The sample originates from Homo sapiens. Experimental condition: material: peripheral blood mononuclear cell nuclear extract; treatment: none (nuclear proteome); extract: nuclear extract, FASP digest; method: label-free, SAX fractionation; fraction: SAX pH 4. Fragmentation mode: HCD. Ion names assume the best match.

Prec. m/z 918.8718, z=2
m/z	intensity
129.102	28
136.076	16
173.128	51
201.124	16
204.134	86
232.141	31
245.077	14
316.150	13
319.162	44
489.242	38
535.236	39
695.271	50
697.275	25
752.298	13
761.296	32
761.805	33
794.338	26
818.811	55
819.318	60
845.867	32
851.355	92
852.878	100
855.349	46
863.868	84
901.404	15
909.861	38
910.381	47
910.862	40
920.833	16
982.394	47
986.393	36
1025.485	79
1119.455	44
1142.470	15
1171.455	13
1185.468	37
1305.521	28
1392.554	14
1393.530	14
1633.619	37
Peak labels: 851.355 [y8], 204.134 [y2], 819.318 [y15^2+ isotope], 818.811 [y15^2+], 173.128 [a2], 695.271 [y6], 982.394 [y9], 855.349 [b8], 319.162 [y3], 1119.455 [y10], 535.236 [y5], 909.861 [prec-H2O^2+], 1633.619 [b15], 986.393 [b9], 761.296 [y14^2+], 129.102 [y1-H2O], 1305.521 [y12], 794.338 [y7], 201.124 [b2], 1142.470 [b11], 245.077 [internal-DE], 1392.554 [y13], 752.298 [y14-H2O^2+], 316.150 [b3]
Best hit: SLDESGEHMGVC[Carbamidomethyl]SEDGK, probability 99%
Intensity explained: 60%
Protein match: Vacuolar protein sorting-associated protein 41 homolog (VPS41, P49754)
Residues: 91-107
Protein's organism: Homo sapiens
Measured neutral mass: 1835.729 Da